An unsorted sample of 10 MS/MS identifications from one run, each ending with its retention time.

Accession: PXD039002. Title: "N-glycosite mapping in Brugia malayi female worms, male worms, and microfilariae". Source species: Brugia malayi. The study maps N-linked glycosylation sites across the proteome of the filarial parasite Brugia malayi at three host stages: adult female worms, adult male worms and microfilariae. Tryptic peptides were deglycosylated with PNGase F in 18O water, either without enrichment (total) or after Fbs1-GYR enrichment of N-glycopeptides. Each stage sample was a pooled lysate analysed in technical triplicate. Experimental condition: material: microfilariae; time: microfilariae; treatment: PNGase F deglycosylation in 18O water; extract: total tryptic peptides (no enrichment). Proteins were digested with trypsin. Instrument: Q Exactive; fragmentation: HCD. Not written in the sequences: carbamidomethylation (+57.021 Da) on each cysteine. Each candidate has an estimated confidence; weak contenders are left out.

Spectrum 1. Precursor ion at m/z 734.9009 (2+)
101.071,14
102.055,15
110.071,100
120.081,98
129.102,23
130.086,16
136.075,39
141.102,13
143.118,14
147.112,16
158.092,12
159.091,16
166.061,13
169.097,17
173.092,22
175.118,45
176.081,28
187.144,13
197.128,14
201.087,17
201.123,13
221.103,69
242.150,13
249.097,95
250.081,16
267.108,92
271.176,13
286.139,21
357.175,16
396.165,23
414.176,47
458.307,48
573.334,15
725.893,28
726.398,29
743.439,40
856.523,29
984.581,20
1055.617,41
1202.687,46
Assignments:
y1+: 175.118
y4+: 458.307
y5+: 573.334
y7+: 743.439
y8+: 856.523
y9+: 984.581
y10+: 1055.617
y11+: 1202.687
b2+: 267.108
b3+: 414.176
y1-NH3+: 158.092
y2-NH3+: 271.176
b2-H2O+: 249.097
b3-H2O+: 396.165
a1+: 102.055
parent-H2O++: 725.893
internal-QL: 242.150
internal-AVD: 286.139
internal-AVDA: 357.175
imm(Q): 101.071
imm(H): 110.071
imm(F): 120.081
parent-H2O++ iso1: 726.398
Peptide matches:
  EHFAQLAVDAVLR | 0.99
Elution time: 134.0 minutes

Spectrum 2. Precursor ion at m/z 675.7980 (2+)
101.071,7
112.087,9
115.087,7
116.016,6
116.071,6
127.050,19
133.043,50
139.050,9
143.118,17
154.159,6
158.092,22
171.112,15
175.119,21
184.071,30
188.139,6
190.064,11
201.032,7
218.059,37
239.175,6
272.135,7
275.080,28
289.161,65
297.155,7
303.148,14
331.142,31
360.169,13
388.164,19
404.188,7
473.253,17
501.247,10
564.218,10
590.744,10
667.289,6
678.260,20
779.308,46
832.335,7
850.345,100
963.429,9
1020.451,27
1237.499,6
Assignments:
y1+: 175.119
y3+: 289.161
y4+: 404.188
y5+: 564.218
y6+: 678.260
y7+: 779.308
y8+: 850.345
y9+: 963.429
y10+: 1020.451
y11++: 590.744
y12+: 1237.499
b2+: 171.112
b3+: 331.142
b4+: 388.164
b5+: 501.247
y1-NH3+: 158.092
y3-NH3+: 272.135
y8-H2O+: 832.335
a2+: 143.118
a3+: 303.148
a4+: 360.169
a5+: 473.253
parent-NH3++: 667.289
internal-GC-CO: 190.064
internal-GC: 218.059
internal-NC: 275.080
imm(R-NH3): 112.087
imm(C(cam)): 133.043
Peptide matches:
  IGCGIATNCDGGR | 0.99
Elution time: 31.6 minutes

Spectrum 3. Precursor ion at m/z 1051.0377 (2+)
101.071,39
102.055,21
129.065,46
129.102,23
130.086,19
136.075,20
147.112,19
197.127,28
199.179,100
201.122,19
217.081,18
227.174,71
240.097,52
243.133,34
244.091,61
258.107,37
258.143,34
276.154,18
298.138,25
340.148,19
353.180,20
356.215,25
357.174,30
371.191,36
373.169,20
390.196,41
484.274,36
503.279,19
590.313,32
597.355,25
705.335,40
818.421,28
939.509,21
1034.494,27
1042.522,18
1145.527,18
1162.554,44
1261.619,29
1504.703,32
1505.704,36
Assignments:
y1+: 147.112
y2+: 276.154
y3+: 390.196
y4+: 503.279
y5+: 590.313
y6+: 705.335
y7+: 818.421
y9+: 1034.494
y10+: 1162.554
y11+: 1261.619
y13+: 1504.703
b2+: 227.174
b3+: 356.215
b4+: 484.274
b5+: 597.355
b8+: 939.509
y1-H2O+: 129.102
y1-NH3+: 130.086
y2-H2O+: 258.143
y3-NH3+: 373.169
y10-NH3+: 1145.527
a2+: 199.179
parent-NH3++: 1042.522
internal-SL: 201.122
internal-SE: 217.081
internal-EQ-H2O: 240.097
internal-LE: 243.133
internal-DQ: 244.091
internal-EQ: 258.107
internal-LEQ-H2O: 353.180
internal-QID: 357.174
internal-LEQ: 371.191
imm(Q): 101.071
imm(E): 102.055
y13+ iso1: 1505.704
Peptide matches:
  ILEQIDQVQSEIDSLNEK | 0.99
Elution time: 107.2 minutes

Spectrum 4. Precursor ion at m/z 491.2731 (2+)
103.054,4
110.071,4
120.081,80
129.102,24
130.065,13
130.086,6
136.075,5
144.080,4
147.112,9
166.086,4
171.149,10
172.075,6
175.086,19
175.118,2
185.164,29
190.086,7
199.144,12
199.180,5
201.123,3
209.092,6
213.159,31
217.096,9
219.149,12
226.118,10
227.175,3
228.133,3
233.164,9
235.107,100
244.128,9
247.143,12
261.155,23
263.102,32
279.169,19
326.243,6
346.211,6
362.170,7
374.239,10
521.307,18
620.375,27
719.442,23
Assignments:
y1+: 147.112
y2+: 261.155
y3+: 374.239
y4+: 521.307
y5+: 620.375
y6+: 719.442
b2+: 263.102
b3+: 362.170
y1-H2O+: 129.102
y1-NH3+: 130.086
y2-NH3+: 244.128
a2+: 235.107
internal-VV-CO: 171.149
internal-VV: 199.144
internal-FV-CO: 219.149
internal-LN: 228.133
internal-FV: 247.143
internal-FVV: 346.211
imm(F): 120.081
Peptide matches:
  DFVVFLNK | 0.99
Elution time: 81.5 minutes

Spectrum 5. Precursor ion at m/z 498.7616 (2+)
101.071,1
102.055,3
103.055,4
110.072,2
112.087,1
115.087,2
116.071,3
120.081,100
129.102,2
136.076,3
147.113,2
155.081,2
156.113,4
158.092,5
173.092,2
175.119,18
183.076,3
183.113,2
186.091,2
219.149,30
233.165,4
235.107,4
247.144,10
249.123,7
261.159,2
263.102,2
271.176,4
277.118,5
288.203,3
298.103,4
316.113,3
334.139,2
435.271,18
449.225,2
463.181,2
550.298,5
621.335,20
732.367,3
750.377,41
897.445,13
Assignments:
y1+: 175.119
y2+: 288.203
y3+: 435.271
y4+: 550.298
y5+: 621.335
y6+: 750.377
y7+: 897.445
y7++: 449.225
b2+: 247.144
y1-NH3+: 158.092
y2-NH3+: 271.176
y6-H2O+: 732.367
a2+: 219.149
internal-FL-CO: 233.165
internal-DF-CO: 235.107
internal-FE-CO: 249.123
internal-FL: 261.159
internal-DF: 263.102
internal-FE: 277.118
internal-EAD-H2O: 298.103
internal-EAD: 316.113
internal-ADF: 334.139
internal-FEAD: 463.181
imm(E): 102.055
imm(R-NH3): 112.087
imm(F): 120.081
Peptide matches:
  VFEADFLR | 0.99
Elution time: 72.3 minutes

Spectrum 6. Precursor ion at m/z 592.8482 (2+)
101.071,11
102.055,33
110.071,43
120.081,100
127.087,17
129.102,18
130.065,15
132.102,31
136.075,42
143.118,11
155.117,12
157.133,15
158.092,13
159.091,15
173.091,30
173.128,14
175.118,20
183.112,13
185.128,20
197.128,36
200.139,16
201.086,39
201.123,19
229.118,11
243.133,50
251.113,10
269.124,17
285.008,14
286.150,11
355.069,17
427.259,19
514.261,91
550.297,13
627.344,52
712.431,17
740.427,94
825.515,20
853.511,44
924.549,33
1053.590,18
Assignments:
y1+: 132.102
b2+: 286.150
b4+: 514.261
b5+: 627.344
b6+: 740.427
b7+: 853.511
b7++: 427.259
b8+: 924.549
b9+: 1053.590
y2-H2O+: 243.133
b2-NH3+: 269.124
a1+: 102.055
a6+: 712.431
a7+: 825.515
internal-IA-CO: 157.133
internal-AE-CO: 173.091
internal-IA: 185.128
internal-AE: 201.086
internal-LD-CO: 201.123
internal-LD: 229.118
Peptide matches:
  ERLDILIAEL | 0.98
Elution time: 109.5 minutes

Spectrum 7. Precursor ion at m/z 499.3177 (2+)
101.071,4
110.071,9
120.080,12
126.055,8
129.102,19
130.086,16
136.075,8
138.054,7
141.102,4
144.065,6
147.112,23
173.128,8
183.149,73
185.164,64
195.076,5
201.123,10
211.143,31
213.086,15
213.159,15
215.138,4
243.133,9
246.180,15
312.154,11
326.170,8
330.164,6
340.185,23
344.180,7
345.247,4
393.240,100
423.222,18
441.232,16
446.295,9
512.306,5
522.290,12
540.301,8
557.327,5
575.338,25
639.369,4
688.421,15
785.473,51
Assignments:
y1+: 147.112
y2+: 246.180
y3+: 345.247
y4+: 446.295
y5+: 575.338
y6+: 688.421
y7+: 785.473
y7++: 393.240
b2+: 213.159
y1-H2O+: 129.102
y1-NH3+: 130.086
y4-NH3++: 215.138
y5-H2O+: 557.327
a2+: 185.164
internal-TV-CO: 173.128
internal-PI-CO: 183.149
internal-TV: 201.123
internal-PI: 211.143
internal-IE: 243.133
internal-ETV-H2O: 312.154
internal-IET-H2O: 326.170
internal-ETV: 330.164
internal-PIE: 340.185
internal-IET: 344.180
internal-PIET: 441.232
internal-PIETV: 540.301
internal-PIETVV: 639.369
Peptide matches:
  LVPIETVVK | 0.99
Elution time: 59.6 minutes

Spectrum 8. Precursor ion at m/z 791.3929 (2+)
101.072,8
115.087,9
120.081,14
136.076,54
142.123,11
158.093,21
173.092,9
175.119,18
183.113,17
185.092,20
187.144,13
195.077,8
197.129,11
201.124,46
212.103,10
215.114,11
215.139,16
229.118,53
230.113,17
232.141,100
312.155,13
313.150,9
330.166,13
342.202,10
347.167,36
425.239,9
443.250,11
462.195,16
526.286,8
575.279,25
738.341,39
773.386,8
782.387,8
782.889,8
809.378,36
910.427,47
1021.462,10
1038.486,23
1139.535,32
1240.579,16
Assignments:
y1+: 175.119
y2+: 232.141
y3+: 347.167
y4+: 462.195
y5+: 575.279
y6+: 738.341
y7+: 809.378
y8+: 910.427
y9+: 1038.486
y10+: 1139.535
y11+: 1240.579
b2+: 229.118
b3+: 342.202
b4+: 443.250
y1-NH3+: 158.093
y2-NH3+: 215.114
y9-NH3+: 1021.462
b4-H2O+: 425.239
b5-H2O+: 526.286
a2+: 201.124
parent-H2O++: 782.387
internal-TA: 173.092
internal-LT-CO: 187.144
internal-LT-H2O: 197.129
internal-TQ-H2O: 212.103
internal-LT: 215.139
internal-TQ: 230.113
internal-DLT-H2O: 312.155
internal-DLT: 330.166
imm(Q): 101.072
imm(Y): 136.076
parent-H2O++ iso1: 782.889
Peptide matches:
  LDLTTQTAYLDDGR | 0.99
Elution time: 71.7 minutes

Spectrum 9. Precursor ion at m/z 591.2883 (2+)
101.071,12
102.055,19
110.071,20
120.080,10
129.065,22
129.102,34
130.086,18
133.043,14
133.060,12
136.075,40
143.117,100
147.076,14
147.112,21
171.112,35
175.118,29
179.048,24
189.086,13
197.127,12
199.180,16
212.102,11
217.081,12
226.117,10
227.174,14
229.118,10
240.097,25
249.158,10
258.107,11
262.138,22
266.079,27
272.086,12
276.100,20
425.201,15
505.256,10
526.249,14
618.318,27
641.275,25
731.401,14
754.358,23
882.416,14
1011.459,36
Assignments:
y1+: 147.112
y2+: 262.138
y3+: 425.201
y4+: 526.249
y5+: 641.275
y6+: 754.358
y7+: 882.416
y8+: 1011.459
b2+: 171.112
y1-H2O+: 129.102
y1-NH3+: 130.086
a2+: 143.117
internal-DT-CO: 189.086
internal-DT: 217.081
internal-VE: 229.118
internal-EQ-H2O: 240.097
internal-EQ: 258.107
imm(Q): 101.071
imm(E): 102.055
imm(Y): 136.075
Peptide matches:
  AVEQLDTYDK | 0.99
Elution time: 38.0 minutes

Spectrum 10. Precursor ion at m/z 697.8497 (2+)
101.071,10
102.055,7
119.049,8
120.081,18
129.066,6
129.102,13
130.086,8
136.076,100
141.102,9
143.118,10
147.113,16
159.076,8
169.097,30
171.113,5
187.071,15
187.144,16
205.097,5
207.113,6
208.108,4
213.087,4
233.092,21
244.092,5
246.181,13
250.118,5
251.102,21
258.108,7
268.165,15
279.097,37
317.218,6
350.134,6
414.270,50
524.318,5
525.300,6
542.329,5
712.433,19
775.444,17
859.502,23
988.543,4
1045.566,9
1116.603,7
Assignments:
y1+: 147.113
y2+: 246.181
y3+: 317.218
y4+: 414.270
y5+: 542.329
y7+: 712.433
y8+: 859.502
y9+: 988.543
y10+: 1045.566
y11+: 1116.603
b2+: 279.097
b3+: 350.134
y1-H2O+: 129.102
y1-NH3+: 130.086
y5-NH3+: 525.300
a2+: 251.102
internal-AG: 129.066
internal-PA-CO: 141.102
internal-GL-CO: 143.118
internal-DA-CO: 159.076
internal-PA: 169.097
internal-GL: 171.113
internal-DA: 187.071
internal-FG: 205.097
internal-DAG: 244.092
internal-AGE: 258.108
internal-PAV: 268.165
imm(Q): 101.071
imm(E): 102.055
imm(F): 120.081
imm(Y): 136.076
Peptide matches:
  YDAGEFGLQPAVK | 0.99
Elution time: 65.6 minutes